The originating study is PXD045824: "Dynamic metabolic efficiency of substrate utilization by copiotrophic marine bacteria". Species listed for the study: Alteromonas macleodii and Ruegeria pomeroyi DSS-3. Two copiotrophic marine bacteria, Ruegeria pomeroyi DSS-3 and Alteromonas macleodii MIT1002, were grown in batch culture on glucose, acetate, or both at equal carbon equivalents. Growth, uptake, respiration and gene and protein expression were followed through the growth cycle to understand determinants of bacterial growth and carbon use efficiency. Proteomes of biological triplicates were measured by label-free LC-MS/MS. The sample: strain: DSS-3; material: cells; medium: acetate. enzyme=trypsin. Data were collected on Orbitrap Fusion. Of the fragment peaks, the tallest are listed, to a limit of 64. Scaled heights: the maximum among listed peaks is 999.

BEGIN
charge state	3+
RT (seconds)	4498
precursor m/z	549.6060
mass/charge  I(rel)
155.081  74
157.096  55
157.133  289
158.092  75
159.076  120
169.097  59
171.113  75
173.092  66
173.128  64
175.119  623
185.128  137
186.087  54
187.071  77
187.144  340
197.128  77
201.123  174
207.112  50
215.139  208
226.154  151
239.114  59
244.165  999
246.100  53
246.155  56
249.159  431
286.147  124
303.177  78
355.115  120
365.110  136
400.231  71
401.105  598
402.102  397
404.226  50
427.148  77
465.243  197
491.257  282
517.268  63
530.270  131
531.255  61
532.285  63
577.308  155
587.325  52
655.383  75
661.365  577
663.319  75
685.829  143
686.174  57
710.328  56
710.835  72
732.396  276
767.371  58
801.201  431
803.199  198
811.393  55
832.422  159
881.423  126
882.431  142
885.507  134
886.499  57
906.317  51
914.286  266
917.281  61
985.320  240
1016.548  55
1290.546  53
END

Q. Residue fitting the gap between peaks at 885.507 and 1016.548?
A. The distance between the peaks is 131.041, which fits the residue mass of methionine (M), 131.040.

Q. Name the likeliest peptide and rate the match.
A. LYGC[Carbamidomethyl]HMEQVTALPK
Match confidence: high
Other possibilities: none

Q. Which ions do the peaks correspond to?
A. 244.165 y2 | 249.159 a2 | 577.308 y10(2+) | 226.154 y2-H2O | 685.829 y12(2+) | 885.507 y8 | 767.371 y13(2+) | 1016.548 y9 | 1290.546 b11

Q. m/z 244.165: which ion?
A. What appears at m/z 244.165 is y2, namely the last 2 residues (PK), charge 1+.

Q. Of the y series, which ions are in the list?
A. y2, y8, y9, y10, y12 and y13.